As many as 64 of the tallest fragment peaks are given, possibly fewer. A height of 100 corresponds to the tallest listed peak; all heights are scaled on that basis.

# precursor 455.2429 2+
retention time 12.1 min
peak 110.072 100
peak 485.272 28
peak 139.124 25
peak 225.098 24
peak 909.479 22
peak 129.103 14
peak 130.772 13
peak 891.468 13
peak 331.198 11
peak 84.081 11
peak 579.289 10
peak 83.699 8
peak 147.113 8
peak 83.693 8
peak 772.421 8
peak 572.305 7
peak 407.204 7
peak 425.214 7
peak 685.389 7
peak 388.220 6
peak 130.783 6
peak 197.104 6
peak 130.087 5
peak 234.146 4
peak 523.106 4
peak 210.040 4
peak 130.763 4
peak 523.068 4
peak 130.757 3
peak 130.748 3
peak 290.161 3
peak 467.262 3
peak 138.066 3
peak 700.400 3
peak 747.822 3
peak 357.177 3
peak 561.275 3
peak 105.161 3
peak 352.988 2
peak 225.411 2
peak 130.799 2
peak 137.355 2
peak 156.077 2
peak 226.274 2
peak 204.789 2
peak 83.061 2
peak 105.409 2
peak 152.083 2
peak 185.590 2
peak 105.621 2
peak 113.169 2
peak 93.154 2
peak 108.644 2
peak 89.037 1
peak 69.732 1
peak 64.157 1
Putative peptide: HSLSPGPSK [0.99]
PTMs: none
Calculated mass: 908.4716 Da
Precursor mass error: -0.4 ppm
Cleavages seen: 8 of 8
Protein match: Serine/threonine-protein kinase pim-1 (PIM1, P11309)
Measured neutral mass: 908.471 Da
Residues whose order the peaks leave open: none
Marked peaks:
147.11 → y1 +K
234.15 → y2 +S
331.20 → y3 +P
388.22 → y4 +G
485.27 → y5 +P
572.31 → y6 +S
685.39 → y7 +L
772.42 → y8 +S
225.10 → b2 +HS
425.21 → b4 +LS
579.29 → b6 +PG
129.10 → y1-H2O
130.09 → y1-NH3
467.26 → y5-H2O
407.20 → b4-H2O
561.28 → b6-H2O
197.10 → a2
909.48 → p
84.08 → Imm-K-NH3
110.07 → Imm-H

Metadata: Derived from Homo sapiens. The peptides were analyzed without enzymatic digestion. Measured on Q Exactive HF.